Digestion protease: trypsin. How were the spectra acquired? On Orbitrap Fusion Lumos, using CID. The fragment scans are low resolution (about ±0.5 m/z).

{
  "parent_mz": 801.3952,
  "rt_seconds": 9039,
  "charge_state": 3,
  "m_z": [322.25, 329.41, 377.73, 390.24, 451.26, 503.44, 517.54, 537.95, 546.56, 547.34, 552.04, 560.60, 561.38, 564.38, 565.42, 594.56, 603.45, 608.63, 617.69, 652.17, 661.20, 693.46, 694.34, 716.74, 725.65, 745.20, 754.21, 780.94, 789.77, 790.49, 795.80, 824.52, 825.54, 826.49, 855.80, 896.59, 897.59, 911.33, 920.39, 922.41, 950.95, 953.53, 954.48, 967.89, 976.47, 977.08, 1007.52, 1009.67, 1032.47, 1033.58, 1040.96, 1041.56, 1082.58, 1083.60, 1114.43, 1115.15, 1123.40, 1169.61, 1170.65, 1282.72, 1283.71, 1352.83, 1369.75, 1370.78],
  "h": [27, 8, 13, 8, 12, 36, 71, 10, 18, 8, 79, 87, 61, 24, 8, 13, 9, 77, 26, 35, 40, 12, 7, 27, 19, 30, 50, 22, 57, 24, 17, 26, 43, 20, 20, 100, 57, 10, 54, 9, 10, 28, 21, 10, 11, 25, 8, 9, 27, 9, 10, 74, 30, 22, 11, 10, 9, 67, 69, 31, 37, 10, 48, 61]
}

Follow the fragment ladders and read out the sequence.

The precursor m/z of 801.3952 at charge 3+ translates to a neutral mass of 2401.164 Da.

Series: y; read from: C-terminus; start: water plus a proton (19.018):
y2 322.25: +303.23 = maybe F + R, or M(+15.99) + R; order not shown
y3 451.26: +129.01 = E
y4 564.38: +113.12 = L/I
y5 693.46: +129.08 = E
y6 824.52: +131.06 = M
y7 953.53: +129.01 = E
y8 1082.58: +129.05 = E
y9 1169.61: +87.03 = S
y10 1282.72: +113.11 = L/I
y11 1369.75: +87.03 = S
From the last y ion to the intact peptide (MH+): 1032.42 = an open gap

b-ion ladder, read starting at the N-terminus, from a single proton (1.007):
b1 390.24: +389.23 = C(+57.02) with the terminal +229.16
b2 503.44: +113.20 = L/I
b ion 825.54: +322.10 = an open gap
b ion 896.59: +71.05 = A

Given the precursor mass, the b ion at 896.59 and the y ion at 1369.75 break bonds that are 136.84 apart: H

These steps get as far as [TMT6plex]-C[Carbamidomethyl]L[gap 322.10]AHSLSEEMELE[gap 303.23], leaving the gaps open. L is written for L/I.

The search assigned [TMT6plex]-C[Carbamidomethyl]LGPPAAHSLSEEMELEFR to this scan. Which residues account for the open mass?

GPPA weighs 322.164, for the gap of 322.10.
FR weighs 303.170, for the gap of 303.23.
The whole peptide comes to 2401.161 Da, against 2401.164 measured.

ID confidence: 99%
Fragment matches: y2 at 322.25, b4++ at 329.41, b1 at 390.24, y3 at 451.26, b2 at 503.44, b8++ at 517.54, b9-H2O++ at 552.04, y4 at 564.38, y4 iso1 at 565.42, b10-H2O++ at 608.63, b10++ at 617.69, b11-H2O++ at 652.17, b11++ at 661.20, y5 at 693.46, b12++ at 725.65, y12++ at 754.21, y13++ or b13++ at 789.77, precursor-H2O+++ at 795.80, y6 at 824.52, b6 at 825.54, b6 iso1 at 826.49, b14++ at 855.80, b7 at 896.59, b7 iso1 at 897.59, b15++ at 920.39, y16++ at 922.41, y7 at 953.53, y7 iso1 at 954.48, b16++ at 976.47, b17++ at 1040.96, y8 at 1082.58, y8 iso1 at 1083.60, y9 at 1169.61, y10 at 1282.72, y11 at 1369.75